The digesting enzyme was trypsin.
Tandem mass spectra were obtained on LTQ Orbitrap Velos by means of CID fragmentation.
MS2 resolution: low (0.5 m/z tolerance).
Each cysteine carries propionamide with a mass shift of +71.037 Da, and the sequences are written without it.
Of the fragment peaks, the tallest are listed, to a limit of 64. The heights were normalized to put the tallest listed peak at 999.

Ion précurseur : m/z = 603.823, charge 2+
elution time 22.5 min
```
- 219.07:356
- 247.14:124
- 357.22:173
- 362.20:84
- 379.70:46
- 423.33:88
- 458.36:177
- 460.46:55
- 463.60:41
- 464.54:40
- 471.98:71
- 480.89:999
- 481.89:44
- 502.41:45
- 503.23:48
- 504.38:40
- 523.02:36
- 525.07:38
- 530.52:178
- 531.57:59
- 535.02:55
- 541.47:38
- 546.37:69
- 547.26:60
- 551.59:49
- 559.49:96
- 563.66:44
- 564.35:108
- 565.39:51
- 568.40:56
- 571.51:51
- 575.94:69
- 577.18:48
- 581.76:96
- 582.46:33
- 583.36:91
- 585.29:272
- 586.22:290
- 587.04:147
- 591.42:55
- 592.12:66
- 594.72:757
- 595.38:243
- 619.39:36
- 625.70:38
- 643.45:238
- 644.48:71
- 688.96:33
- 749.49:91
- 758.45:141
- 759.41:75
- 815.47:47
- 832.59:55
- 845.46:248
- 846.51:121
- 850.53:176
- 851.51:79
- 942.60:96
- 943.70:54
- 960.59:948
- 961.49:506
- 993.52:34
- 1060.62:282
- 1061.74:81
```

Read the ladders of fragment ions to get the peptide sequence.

A neutral mass of 1205.631 Da follows from the precursor at m/z 603.823 with charge 2+.

y-ion ladder, read starting at the C-terminus, from H2O plus a proton (19.018):
y(n) 357.22: +338.20 = a stretch that the mass alone does not identify
y(n) 458.36: +101.14 = T
y(n) 586.22: +127.86 = K/Q
y(n) 643.45: +57.23 = G
y(n) 758.45: +115.00 = D
y(n) 845.46: +87.01 = S
y(n) 960.59: +115.13 = D
Delta mass, final y ion to intact peptide (MH+): 246.05 = a gap that may be D + M, or F + V, or M(+15.99) + V (this step gives no order)

Take a proton (1.007) as the start and read the b series from the N-terminus:
b2 247.14: +246.13 = a gap that may be D + M, or F + V, or M(+15.99) + V (this step gives no order)
b3 362.20: +115.06 = D
b5 564.35: +202.15 = a gap that may be A + M, or D + S, or T + T (this step gives no order)
b7 749.49: +185.14 = a gap that may be A + N, or G + K/Q (this step gives no order)
b8 850.53: +101.04 = T
b10 1060.62: +210.09 = a gap that may be L/I + P (this step gives no order)
Subtract the last b ion from the whole peptide (MH+, less water): 128.01 = K/Q

That gives (246.13 Da)DSDG(K/Q)T(210.09 Da)(K/Q); these steps do not settle the rest.

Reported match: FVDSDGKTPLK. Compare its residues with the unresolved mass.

Gap 246.13 -> FV (246.137)
Gap 210.09 -> PL (210.137)
Peptide mass: 1205.629 Da (calculated).

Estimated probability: 0.99
Annotated peaks: a2 219.07 | b2 247.14 | y3 357.22 | b3 362.20 | y8^2 423.33 | y4 458.36 | y9^2 480.89 | y10^2 530.52 | b5-H2O 546.37 | b5 564.35 | b5 13C 565.39 | y5-H2O 568.40 | y5 586.22 | y5 13C 587.04 | precursor-H2O^2 594.72 | y6 643.45 | y6 13C 644.48 | b7 749.49 | y7 758.45 | y7 13C 759.41 | y8 845.46 | y8 13C 846.51 | b8 850.53 | b8 13C 851.51 | y9-H2O 942.60 | y9-H2O 13C 943.70 | y9 960.59 | y9 13C 961.49 | b10 1060.62 | b10 13C 1061.74